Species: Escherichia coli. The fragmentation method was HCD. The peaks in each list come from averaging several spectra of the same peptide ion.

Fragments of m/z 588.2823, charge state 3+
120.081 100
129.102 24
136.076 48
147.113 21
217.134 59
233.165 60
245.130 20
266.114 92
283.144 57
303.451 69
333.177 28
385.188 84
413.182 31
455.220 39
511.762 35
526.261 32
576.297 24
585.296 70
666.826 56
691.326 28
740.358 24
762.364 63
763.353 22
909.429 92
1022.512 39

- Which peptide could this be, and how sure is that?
  EGPFYFLFADKDGEK
Confidence in the match: 0.99

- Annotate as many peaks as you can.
  120.081  immonium F
909.429  y8+
266.114  b3-H2O+
585.296  y10++
762.364  y7+
217.134  int PF-CO
666.826  y11++
136.076  immonium Y
455.220  y8++
1022.512  y9+
511.762  y9++
526.261  y13+++
413.182  b4-H2O+
333.177  y3+
691.326  y6+
740.358  y12++
576.297  y5+
129.102  y1-H2O+
147.113  y1+
245.130  int PF